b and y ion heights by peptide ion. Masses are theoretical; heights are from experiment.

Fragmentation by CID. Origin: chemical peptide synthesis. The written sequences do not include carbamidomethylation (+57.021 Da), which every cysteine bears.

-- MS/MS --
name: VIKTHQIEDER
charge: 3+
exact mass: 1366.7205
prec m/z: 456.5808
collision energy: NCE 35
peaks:
175.1190 (4) y(1)
213.1598 (8) b(2)
304.1616 (55) y(2)
354.2136 (6) b(6)^2
395.1905 (3) y(6)^2
410.7556 (5) b(7)^2
419.1885 (4) y(3)
463.7200 (2) y(7)^2
475.2769 (2) b(8)^2
514.2438 (10) y(8)^2
532.7904 (49) b(9)^2
548.2311 (11) y(4)
578.2913 (100) y(9)^2
579.3613 (16) b(5)
597.3117 (2) b(10)^2
634.8333 (20) y(10)^2
661.3151 (10) y(5)
707.4199 (1) b(6)
789.3737 (2) y(6)

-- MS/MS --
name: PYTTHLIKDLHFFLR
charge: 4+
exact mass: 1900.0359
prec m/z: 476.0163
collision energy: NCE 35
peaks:
175.1190 (1) y(1)
261.1234 (5) b(2)
288.2030 (3) y(2)
291.6736 (4) y(4)^2
300.6425 (6) b(5)^2
357.1845 (6) b(6)^2
360.2030 (7) y(5)^2
362.1711 (2) b(3)
416.7451 (100) y(6)^2
435.2714 (25) y(3)
440.5751 (24) b(11)^3
480.2821 (5) y(11)^3
489.5979 (4) b(12)^3
513.9647 (5) y(12)^3
535.2875 (34) b(9)^2
538.3060 (12) y(8)^2
547.6472 (58) y(13)^3
582.3398 (29) y(4)
591.8295 (2) b(10)^2
594.8480 (19) y(9)^2
600.2776 (8) b(5)
602.0016 (62) y(14)^3
651.3901 (11) y(10)^2
660.3589 (5) b(11)^2
713.3617 (2) b(6)
719.3987 (2) y(5)
719.9195 (3) y(11)^2
826.4457 (2) b(7)
947.5098 (1) y(7)

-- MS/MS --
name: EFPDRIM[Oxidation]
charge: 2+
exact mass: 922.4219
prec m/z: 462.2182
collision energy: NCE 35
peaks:
166.0532 (15) y(1)
277.1183 (13) b(2)
279.1373 (8) y(2)
323.1532 (3) b(5)^2
324.1627 (100) y(5)^2
379.6952 (40) b(6)^2
397.6969 (3) y(6)^2
435.2384 (10) y(3)
550.2654 (3) y(4)
645.2991 (10) b(5)
647.3181 (32) y(5)
758.3832 (5) b(6)
794.3865 (5) y(6)

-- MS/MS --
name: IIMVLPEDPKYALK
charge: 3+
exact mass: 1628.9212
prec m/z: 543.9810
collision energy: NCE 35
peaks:
227.1754 (8) b(2)
358.2159 (2) b(3)
360.2262 (2) y(6)^2
457.2843 (2) b(4)
530.7873 (7) y(9)^2
570.3683 (1) b(5)
587.3293 (8) y(10)^2
636.8635 (13) y(11)^2
702.3838 (100) y(12)^2
758.9258 (4) y(13)^2

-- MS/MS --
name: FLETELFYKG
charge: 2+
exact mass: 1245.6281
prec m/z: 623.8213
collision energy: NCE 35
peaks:
204.1343 (8) y(2)
261.1598 (34) b(2)
367.1976 (16) y(3)
390.2024 (11) b(3)
491.2500 (14) b(4)
493.7451 (4) y(8)^2
514.2660 (30) y(4)
550.2871 (9) y(9)^2
586.3054 (59) b(9)^2
733.3767 (30) b(6)
756.3926 (12) y(6)
857.4404 (32) y(7)
880.4451 (28) b(7)
986.4829 (100) y(8)
1043.5084 (57) b(8)
1099.5670 (5) y(9)

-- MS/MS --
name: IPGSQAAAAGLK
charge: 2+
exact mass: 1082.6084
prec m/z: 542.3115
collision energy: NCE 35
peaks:
459.2926 (2) y(5)
485.7694 (100) y(11)^2
530.3297 (2) y(6)
601.3668 (7) y(7)
729.4254 (3) y(8)
816.4574 (2) y(9)
824.4261 (1) b(10)
873.4789 (11) y(10)
937.5101 (1) b(11)
970.5316 (3) y(11)

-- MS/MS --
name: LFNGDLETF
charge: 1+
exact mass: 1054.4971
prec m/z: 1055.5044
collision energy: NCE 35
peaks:
375.2027 (2) b(3)
432.2242 (2) b(4)
509.2606 (1) y(4)
547.2511 (21) b(5)
624.2875 (4) y(5)
660.3351 (26) b(6)
681.3090 (7) y(6)
789.3777 (69) b(7)
795.3519 (26) y(7)
890.4254 (100) b(8)
942.4203 (3) y(8)

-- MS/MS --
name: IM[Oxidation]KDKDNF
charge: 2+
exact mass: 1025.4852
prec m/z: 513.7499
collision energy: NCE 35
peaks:
166.0863 (3) y(1)
261.1267 (18) b(2)
262.1292 (3) y(4)^2
280.1292 (8) y(2)
383.6901 (3) y(6)^2
389.2217 (3) b(3)
431.2104 (40) b(7)^2
457.2078 (48) y(7)^2
504.2487 (100) b(4)
523.2511 (3) y(4)
632.3436 (5) b(5)
638.2780 (12) y(5)
747.3705 (12) b(6)
766.3730 (63) y(6)
861.4135 (2) b(7)

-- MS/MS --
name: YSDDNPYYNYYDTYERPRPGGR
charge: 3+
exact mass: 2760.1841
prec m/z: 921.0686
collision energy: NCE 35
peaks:
320.1879 (4) y(6)^2
366.1296 (2) b(3)
386.2146 (3) y(4)
398.2385 (13) y(7)^2
462.7597 (2) y(8)^2
481.1565 (5) b(4)
542.3157 (2) y(5)
544.2914 (3) y(9)^2
595.1995 (42) b(5)
639.3685 (4) y(6)
652.3287 (5) y(11)^2
692.2522 (2) b(6)
733.8604 (7) y(12)^2
795.4696 (9) y(7)
815.3920 (12) y(13)^2
855.3156 (8) b(7)
872.4135 (28) y(14)^2
953.9452 (28) y(15)^2
1018.3788 (3) b(8)
1035.4768 (14) y(16)^2
1061.9187 (4) b(16)^2
1084.0032 (100) y(17)^2
1087.5756 (2) y(9)
1110.4451 (1) b(17)^2
1132.4218 (12) b(9)
1141.0247 (24) y(18)^2
1188.6232 (13) y(10)
1198.5382 (10) y(19)^2
1237.0220 (1) b(19)^2
1256.0516 (6) y(20)^2
1265.5327 (1) b(20)^2
1294.0435 (1) b(21)^2
1295.4851 (3) b(10)
1299.5676 (9) y(21)^2
1303.6501 (7) y(11)
1573.5754 (7) b(12)

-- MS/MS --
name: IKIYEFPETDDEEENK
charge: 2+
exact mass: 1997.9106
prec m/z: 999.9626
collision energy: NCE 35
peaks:
355.2704 (4) b(3)
390.1983 (2) y(3)
518.3337 (4) b(4)
519.2409 (4) y(4)
647.3763 (10) b(5)
648.2835 (11) y(5)
763.3104 (12) y(6)
794.4447 (37) b(6)
878.3374 (4) y(7)
879.3730 (3) y(14)^2
891.4974 (1) b(7)
926.9098 (2) b(15)^2
943.4205 (9) y(15)^2
979.3851 (11) y(8)
1020.5400 (4) b(8)
1108.4276 (4) y(9)
1121.5878 (3) b(9)
1205.4805 (100) y(10)
1236.6146 (10) b(10)
1351.6416 (9) b(11)
1352.5488 (51) y(11)
1480.6842 (5) b(12)
1481.5914 (16) y(12)
1609.7268 (4) b(13)
1644.6548 (21) y(13)
1738.7694 (7) b(14)
1757.7389 (15) y(14)
1852.8124 (1) b(15)

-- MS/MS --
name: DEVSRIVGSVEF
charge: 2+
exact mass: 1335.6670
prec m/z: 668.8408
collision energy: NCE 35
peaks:
245.0768 (4) b(2)
295.1288 (16) y(2)
344.1452 (3) b(3)
394.1973 (15) y(3)
472.2458 (4) b(9)^2
481.2293 (7) y(4)
521.7800 (9) b(10)^2
538.2507 (44) y(5)
546.8060 (5) y(10)^2
586.3013 (90) b(11)^2
637.3192 (23) y(6)
700.3624 (26) b(6)
750.4033 (4) y(7)
799.4308 (100) b(7)
856.4523 (18) b(8)
906.5043 (2) y(8)
943.4843 (37) b(9)
993.5364 (6) y(9)
1042.5527 (55) b(10)
1092.6047 (2) y(10)
1171.5953 (9) b(11)

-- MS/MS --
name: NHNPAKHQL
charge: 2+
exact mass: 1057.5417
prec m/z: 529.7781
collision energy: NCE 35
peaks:
252.1091 (54) b(2)
260.1605 (9) y(2)
267.6246 (1) b(5)^2
366.1520 (23) b(3)
397.2194 (34) y(3)
400.2015 (3) b(7)^2
404.2272 (4) y(7)^2
464.2308 (100) b(8)^2
472.7567 (43) y(8)^2
534.2419 (1) b(5)
596.3515 (2) y(5)
662.3369 (14) b(6)
693.4042 (62) y(6)
799.3958 (4) b(7)
807.4471 (37) y(7)
927.4543 (3) b(8)
944.5061 (3) y(8)

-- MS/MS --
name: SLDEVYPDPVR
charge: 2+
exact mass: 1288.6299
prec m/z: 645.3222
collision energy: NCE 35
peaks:
201.1234 (2) b(2)
316.1503 (5) b(3)
371.2401 (9) y(3)
445.1929 (9) b(4)
486.2671 (4) y(4)
544.2613 (36) b(5)
545.2642 (10) y(9)^2
583.3198 (100) y(5)
707.3246 (44) b(6)
746.3832 (100) y(6)
804.3774 (2) b(7)
845.4516 (18) y(7)
919.4044 (5) b(8)
974.4942 (5) y(8)
1089.5211 (12) y(9)
1115.5255 (4) b(10)